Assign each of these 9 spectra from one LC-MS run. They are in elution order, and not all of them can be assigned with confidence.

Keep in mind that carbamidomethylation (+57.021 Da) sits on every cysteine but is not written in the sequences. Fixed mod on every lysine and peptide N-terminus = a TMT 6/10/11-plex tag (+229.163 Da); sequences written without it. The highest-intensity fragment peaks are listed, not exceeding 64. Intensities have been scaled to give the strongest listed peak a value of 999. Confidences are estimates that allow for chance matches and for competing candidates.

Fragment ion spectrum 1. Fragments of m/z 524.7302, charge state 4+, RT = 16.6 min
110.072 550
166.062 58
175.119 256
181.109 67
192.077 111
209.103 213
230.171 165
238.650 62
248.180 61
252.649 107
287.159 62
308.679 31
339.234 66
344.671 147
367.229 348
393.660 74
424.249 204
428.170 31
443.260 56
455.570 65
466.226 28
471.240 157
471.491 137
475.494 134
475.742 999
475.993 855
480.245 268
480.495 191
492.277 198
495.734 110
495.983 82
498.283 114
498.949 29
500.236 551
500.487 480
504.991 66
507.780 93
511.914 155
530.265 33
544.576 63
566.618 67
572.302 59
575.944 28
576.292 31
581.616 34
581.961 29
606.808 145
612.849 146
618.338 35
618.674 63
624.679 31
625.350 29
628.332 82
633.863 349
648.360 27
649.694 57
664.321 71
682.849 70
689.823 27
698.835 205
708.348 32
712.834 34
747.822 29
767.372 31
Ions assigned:
175.119: y1 +R
443.260: y5^2
507.780: y6^2 +E
572.302: y7^2 +E
367.229: b1 +H
252.649: b2^2 +H
393.660: b4^2 +S[Phospho]D
606.808: y8-H3PO4^2
664.321: y9-H3PO4^2
747.822: y10-H3PO4^2
287.159: b3-H3PO4^2
344.671: b4-H3PO4^2
428.170: b5-H3PO4^2
339.234: a1
500.236: parent-H3PO4^4
110.072: immonium H
230.171: cleaved tag
500.487: parent-H3PO4^4 M+1
First choice: HHS[Phospho]DS[Phospho]EEEKSHR
Certainty: 99%
Molecular formula: C74[13C]8H130N24[15N]2O34P2; Calculated monoisotopic mass: 2094.8927 Da; Explained intensity: 36%; Protein match: Zinc finger CCCH domain-containing protein 4 (Zc3h4, Q6ZPZ3); Protein's organism: Mus musculus

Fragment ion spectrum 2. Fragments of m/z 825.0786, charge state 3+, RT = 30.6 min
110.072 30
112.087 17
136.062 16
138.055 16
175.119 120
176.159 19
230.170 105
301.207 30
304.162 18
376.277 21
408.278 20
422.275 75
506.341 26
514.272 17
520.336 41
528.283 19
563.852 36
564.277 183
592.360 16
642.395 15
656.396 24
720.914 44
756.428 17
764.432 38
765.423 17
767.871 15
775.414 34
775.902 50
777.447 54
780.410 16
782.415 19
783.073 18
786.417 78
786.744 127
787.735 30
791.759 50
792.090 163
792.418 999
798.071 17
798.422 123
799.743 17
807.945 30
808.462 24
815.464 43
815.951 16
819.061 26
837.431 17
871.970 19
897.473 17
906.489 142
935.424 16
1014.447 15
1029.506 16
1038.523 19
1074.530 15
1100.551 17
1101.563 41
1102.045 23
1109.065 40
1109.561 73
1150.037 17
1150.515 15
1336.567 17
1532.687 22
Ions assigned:
175.119: y1 +R
304.162: y2 +E
564.277: y4 +PY
301.207: b1 +A
422.275: b4^2 +QGK
520.336: b6^2 +PV
563.852: b7^2 +S
592.360: b8^2 +G
656.396: b9^2 +Q
720.914: b10^2 +E
764.432: b11^2 +S
807.945: b12^2 +S
871.970: b13^2 +Q
935.424: y8-H3PO4
1336.567: y12-H3PO4
1532.687: y14-H3PO4
906.489: b14-H3PO4^2
792.418: parent-H3PO4^3
112.087: immonium R-NH3
230.170: cleaved tag
First choice: AQGKPVSGQESSQS[Phospho]PYER
Certainty: 99%
Molecular formula: C96[13C]8H168N27[15N]2O38P; Calculated monoisotopic mass: 2472.2052 Da; Explained intensity: 57%; Protein match: Protein transport protein Sec31A (Sec31a, Q3UPL0); Protein's organism: Mus musculus

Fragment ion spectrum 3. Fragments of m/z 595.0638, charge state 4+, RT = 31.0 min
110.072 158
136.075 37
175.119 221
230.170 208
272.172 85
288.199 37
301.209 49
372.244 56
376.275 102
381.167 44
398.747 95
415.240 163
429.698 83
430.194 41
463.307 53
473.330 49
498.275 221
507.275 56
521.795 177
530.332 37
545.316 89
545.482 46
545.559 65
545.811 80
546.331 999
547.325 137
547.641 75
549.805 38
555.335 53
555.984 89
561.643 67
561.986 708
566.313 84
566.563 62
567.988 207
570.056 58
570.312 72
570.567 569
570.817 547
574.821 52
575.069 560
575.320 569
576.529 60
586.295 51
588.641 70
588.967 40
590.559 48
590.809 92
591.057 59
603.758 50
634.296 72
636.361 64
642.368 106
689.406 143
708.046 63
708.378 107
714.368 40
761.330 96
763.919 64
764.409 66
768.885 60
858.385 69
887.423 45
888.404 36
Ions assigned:
175.119: y1 +R
761.330: y6
381.167: y6^2
858.385: y7 +P
429.698: y7^2
634.296: y11^2
768.885: y13^2 +IR
507.275: b9^3
372.244: b3-H3PO4^2
570.567: parent-H3PO4^4
590.559: parent-H2O^4
590.809: parent-NH3^4
230.170: cleaved tag
570.817: parent-H3PO4^4 M+1
591.057: parent-NH3^4 M+1
First choice: SKS[Phospho]IRPPQSPPQNCSR
Certainty: 45%
Other possibilities: S[Phospho]KSIRPPQSPPQNCSR (prob. 35%); SKSIRPPQS[Phospho]PPQNCSR (prob. 10%)
Protein match: Ras-related protein Rab-40C (Rab40c, Q8VHQ4); Protein's organism: Mus musculus

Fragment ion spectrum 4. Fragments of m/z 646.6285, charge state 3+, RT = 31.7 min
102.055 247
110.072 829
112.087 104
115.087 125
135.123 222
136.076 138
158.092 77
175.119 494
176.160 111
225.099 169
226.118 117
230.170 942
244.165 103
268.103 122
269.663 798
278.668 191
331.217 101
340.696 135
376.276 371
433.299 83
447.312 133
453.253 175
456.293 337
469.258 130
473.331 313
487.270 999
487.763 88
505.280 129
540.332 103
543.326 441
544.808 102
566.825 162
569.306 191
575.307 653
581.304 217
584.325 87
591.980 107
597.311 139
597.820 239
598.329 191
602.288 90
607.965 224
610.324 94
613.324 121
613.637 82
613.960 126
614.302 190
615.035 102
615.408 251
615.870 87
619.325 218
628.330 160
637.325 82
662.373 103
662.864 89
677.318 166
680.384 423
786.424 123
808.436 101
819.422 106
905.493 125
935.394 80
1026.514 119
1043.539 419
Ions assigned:
175.119: y1 +R
456.293: y4 +PAL
543.326: y5 +S
680.384: y6 +H
340.696: y6^2
808.436: y7 +Q
905.493: y8 +P
453.253: y8^2
677.318: y12^2
331.217: b1 +T
158.092: y1-NH3
662.373: y6-H2O
487.763: y9-H3PO4^2
628.330: y12-H3PO4^2
487.270: b3-H3PO4
584.325: b4-H3PO4
110.072: immonium H
112.087: immonium R-NH3
230.170: cleaved tag
First choice: TSS[Phospho]PPSS[Phospho]PQHSPALR
Certainty: 80%
Other possibilities: TS[Phospho]SPPSS[Phospho]PQHSPALR (prob. 10%)
Protein match: PR domain zinc finger protein 2 (Prdm2, A2A7B5); Protein's organism: Mus musculus

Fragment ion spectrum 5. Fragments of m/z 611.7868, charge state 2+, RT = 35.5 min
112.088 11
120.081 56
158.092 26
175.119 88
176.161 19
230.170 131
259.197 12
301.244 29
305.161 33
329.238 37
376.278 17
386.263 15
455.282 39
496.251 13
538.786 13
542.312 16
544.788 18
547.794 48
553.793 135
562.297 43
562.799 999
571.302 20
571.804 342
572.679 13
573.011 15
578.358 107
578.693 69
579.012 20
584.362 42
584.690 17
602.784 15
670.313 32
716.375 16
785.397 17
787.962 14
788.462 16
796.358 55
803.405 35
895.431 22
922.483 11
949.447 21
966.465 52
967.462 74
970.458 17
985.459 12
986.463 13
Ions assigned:
175.119: y1 +R
496.251: y4 +SSF
670.313: y6 +SS
329.238: b1 +V
386.263: b2 +G
158.092: y1-NH3
305.161: y2-NH3
455.282: b3-H3PO4
542.312: b4-H3PO4
716.375: b6-H3PO4
803.405: b7-H3PO4
301.244: a1
562.799: parent-H3PO4^2
602.784: parent-H2O^2
112.088: immonium R-NH3
120.081: immonium F
230.170: cleaved tag
First choice: VGS[Phospho]SSSSFR
Certainty: 95%
Molecular formula: C45[13C]4H81N13[15N]O20P; Calculated monoisotopic mass: 1221.5594 Da; Explained intensity: 55%; Protein match: Keratin, type II cytoskeletal 8 (Krt8, P11679); Protein's organism: Mus musculus

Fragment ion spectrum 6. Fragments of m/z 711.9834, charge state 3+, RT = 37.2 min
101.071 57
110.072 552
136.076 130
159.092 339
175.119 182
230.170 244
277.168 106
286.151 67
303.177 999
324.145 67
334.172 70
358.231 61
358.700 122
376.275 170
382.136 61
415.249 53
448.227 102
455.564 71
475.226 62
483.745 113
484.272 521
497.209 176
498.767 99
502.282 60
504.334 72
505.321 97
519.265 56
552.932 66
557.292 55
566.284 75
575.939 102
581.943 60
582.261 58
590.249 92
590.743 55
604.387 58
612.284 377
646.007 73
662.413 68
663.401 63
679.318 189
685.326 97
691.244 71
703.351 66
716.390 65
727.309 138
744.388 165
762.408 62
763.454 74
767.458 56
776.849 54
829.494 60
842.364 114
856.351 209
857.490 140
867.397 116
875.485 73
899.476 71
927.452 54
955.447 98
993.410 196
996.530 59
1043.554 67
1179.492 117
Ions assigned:
175.119: y1 +R
303.177: y2 +Q
475.226: y4 +GD
612.284: y5 +H
727.309: y6 +D
856.351: y7 +E
993.410: y8 +H
497.209: y8^2
1179.492: y9 +W
590.249: y9^2
776.849: y12^2 +PYI
358.231: b1 +Q
415.249: b2 +G
842.364: b5 +S[Phospho]PY
955.447: b6 +I
286.151: y2-NH3
484.272: b3-H3PO4
744.388: b5-H3PO4
1043.554: b7-H3PO4
867.397: b13-H3PO4^2
927.452: a6
679.318: parent-H3PO4^3
324.145: int. WH
382.136: int. HED
101.071: immonium Q
110.072: immonium H
136.076: immonium Y
159.092: immonium W
230.170: cleaved tag
First choice: QGS[Phospho]PYIWHEDHGDQR
Certainty: 99%
Molecular formula: C87[13C]4H130N26[15N]O31P; Calculated monoisotopic mass: 2132.9268 Da; Explained intensity: 67%; Protein match: Protein transport protein Sec16B (Sec16b, Q91XT4); Protein's organism: Mus musculus

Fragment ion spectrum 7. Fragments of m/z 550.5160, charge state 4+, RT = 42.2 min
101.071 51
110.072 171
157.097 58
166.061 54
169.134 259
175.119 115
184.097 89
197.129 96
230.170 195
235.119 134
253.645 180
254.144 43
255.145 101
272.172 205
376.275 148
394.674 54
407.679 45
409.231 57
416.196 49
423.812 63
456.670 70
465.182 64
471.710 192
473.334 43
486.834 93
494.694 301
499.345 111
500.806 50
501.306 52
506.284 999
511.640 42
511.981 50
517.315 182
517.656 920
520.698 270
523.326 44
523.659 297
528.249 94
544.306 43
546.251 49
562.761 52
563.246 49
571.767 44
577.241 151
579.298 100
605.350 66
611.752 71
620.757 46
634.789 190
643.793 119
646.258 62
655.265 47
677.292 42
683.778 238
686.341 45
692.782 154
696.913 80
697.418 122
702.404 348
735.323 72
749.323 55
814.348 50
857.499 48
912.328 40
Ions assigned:
175.119: y1 +R
272.172: y2 +P
409.231: y3 +H
506.284: y4 +P
253.645: y4^2
605.350: y5 +V
702.404: y6 +P
912.328: b5
456.670: b5^2
520.698: b6^2 +Q
577.241: b7^2 +L
620.757: b8^2 +S
692.782: b10^2 +SG
749.323: b11^2 +I
255.145: y2-NH3
677.292: b4-H3PO4
814.348: b5-H3PO4
407.679: b5-H3PO4^2
471.710: b6-H3PO4^2
528.249: b7-H3PO4^2
571.767: b8-H3PO4^2
611.752: b8-H2O^2
655.265: b9-H2O^2
643.793: b10-H3PO4^2
683.778: b10-H2O^2
169.134: int. PV-CO
197.129: int. PV
235.119: int. PH
101.071: immonium Q
110.072: immonium H
230.170: cleaved tag
First choice: S[Phospho]CSMHQLSSGIPVPHPR
Certainty: 65%
Other possibilities: SCS[Phospho]MHQLSSGIPVPHPR (prob. 30%)
Protein match: Stromal interaction molecule 2 (Stim2, P83093); Protein's organism: Mus musculus

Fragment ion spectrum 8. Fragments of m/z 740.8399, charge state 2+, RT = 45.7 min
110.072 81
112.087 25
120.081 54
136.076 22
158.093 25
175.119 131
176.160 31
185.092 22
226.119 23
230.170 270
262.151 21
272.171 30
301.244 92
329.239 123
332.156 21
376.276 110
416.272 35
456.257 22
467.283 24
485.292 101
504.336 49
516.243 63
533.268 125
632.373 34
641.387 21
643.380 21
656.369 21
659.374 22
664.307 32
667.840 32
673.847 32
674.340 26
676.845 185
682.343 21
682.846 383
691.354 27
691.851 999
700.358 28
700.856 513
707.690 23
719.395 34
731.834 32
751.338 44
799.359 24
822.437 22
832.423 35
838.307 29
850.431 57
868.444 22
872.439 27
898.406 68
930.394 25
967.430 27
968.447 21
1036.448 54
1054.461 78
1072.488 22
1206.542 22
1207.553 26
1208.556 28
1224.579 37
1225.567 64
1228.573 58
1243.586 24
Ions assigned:
175.119: y1 +R
262.151: y2 +S
533.268: y5 +PSS
664.307: y6 +M
751.338: y7 +S
898.406: y8 +F
329.239: b1 +V
416.272: b2 +S
158.093: y1-NH3
332.156: y3-NH3
516.243: y5-NH3
967.430: y9-H3PO4
1054.461: y10-H3PO4
485.292: b3-H3PO4
719.395: b5-H3PO4
799.359: b5-H2O
850.431: b6-H3PO4
930.394: b6-H2O
301.244: a1
691.851: parent-H3PO4^2
731.834: parent-H2O^2
185.092: int. PS
112.087: immonium R-NH3
120.081: immonium F
230.170: cleaved tag
First choice: VSS[Phospho]FSMPSSSR
Certainty: 98%
Molecular formula: C56[13C]4H99N15[15N]O23PS; Calculated monoisotopic mass: 1479.6632 Da; Explained intensity: 53%; Protein match: Inositol 1,4,5-trisphosphate-gated calcium channel ITPR3 (Itpr3, P70227); Protein's organism: Mus musculus

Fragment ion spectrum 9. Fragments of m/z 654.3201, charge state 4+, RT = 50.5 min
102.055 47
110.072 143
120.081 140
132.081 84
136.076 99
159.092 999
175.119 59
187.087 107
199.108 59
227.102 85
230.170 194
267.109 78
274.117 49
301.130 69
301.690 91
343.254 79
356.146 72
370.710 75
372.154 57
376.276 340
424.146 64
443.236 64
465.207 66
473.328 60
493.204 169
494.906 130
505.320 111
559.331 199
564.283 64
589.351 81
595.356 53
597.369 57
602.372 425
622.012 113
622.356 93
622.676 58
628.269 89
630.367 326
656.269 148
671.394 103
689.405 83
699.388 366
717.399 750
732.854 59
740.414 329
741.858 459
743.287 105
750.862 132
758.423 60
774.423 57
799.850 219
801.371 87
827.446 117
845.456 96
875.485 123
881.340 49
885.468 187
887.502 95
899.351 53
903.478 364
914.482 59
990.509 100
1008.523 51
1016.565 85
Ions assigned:
376.276: y1 +K
505.320: y2 +E
602.372: y3 +P
301.690: y3^2
689.405: y4 +S
799.850: y11^2
343.254: b1 +I
559.331: b3 +SE
630.367: b4 +A
717.399: b5 +S
903.478: b6 +W
1016.565: b7 +L
671.394: y4-H2O
758.423: y5-H3PO4
845.456: y6-H3PO4
1008.523: y7-H3PO4
750.862: y11-H3PO4^2
699.388: b5-H2O
885.468: b6-H2O
875.485: a6
199.108: int. PE-CO
227.102: int. PE
267.109: int. EH
274.117: int. SW
301.130: int. HY
356.146: int. PEE
493.204: int. PEEH
656.269: int. PEEHY
102.055: immonium E
110.072: immonium H
136.076: immonium Y
159.092: immonium W
230.170: cleaved tag
First choice: ISEASWLPEEHYSS[Phospho]SPEK
Certainty: 45%
Other possibilities: ISEASWLPEEHYSSS[Phospho]PEK (prob. 30%); ISEASWLPEEHYS[Phospho]SSPEK (prob. 20%)
Protein match: DmX-like protein 1 (Dmxl1, Q6PNC0); Protein's organism: Mus musculus

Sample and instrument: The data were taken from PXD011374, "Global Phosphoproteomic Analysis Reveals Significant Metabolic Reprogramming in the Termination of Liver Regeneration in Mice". The sample analysed here came from Mus musculus. Conditions of this sample: material: liver; extract: phosphopeptides (IMAC enrichment). The digestion used trypsin. The fragmentation method was HCD, and the measurements were made on Q Exactive Plus.